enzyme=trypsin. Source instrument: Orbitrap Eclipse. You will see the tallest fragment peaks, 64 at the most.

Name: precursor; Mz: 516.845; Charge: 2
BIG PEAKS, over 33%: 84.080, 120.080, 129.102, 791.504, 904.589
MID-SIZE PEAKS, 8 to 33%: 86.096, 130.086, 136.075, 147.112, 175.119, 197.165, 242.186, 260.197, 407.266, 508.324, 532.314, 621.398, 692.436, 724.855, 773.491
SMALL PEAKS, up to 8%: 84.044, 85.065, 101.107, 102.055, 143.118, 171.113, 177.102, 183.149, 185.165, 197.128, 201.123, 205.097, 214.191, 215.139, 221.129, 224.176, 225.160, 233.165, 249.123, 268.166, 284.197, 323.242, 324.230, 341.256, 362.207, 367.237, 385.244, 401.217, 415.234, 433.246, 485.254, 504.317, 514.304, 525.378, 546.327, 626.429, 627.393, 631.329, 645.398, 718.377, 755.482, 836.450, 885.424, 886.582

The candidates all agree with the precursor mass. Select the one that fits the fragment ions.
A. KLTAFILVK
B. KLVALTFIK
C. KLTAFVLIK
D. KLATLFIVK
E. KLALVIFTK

B, i.e. KLVALTFIK.

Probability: 0.99
Fragment assignments: 147.112 [y1]; 260.197 [y2]; 407.266 [y3]; 621.398 [y5]; 692.436 [y6]; 791.504 [y7]; 904.589 [y8]; 242.186 [b2]; 341.256 [b3]; 525.378 [b5]; 626.429 [b6]; 773.491 [b7]; 886.582 [b8]; 129.102 [y1-H2O]; 130.086 [y1-NH3]; 224.176 [b2-H2O]; 225.160 [b2-NH3]; 323.242 [b3-H2O]; 324.230 [b3-NH3]; 755.482 [b7-H2O]; 101.107 [a1]; 214.191 [a2]; 143.118 [internal-VA-CO]; 171.113 [internal-VA]; 197.128 [internal-LT-H2O]; 215.139 [internal-LT]; 221.129 [internal-TF-CO]; 249.123 [internal-TF]; 284.197 [internal-LVA]; 362.207 [internal-LTF]; 385.244 [internal-VALT]; 433.246 [internal-ALTF]; 84.080 [imm. K-NH3]; 86.096 [imm. L/I]; 120.080 [imm. F]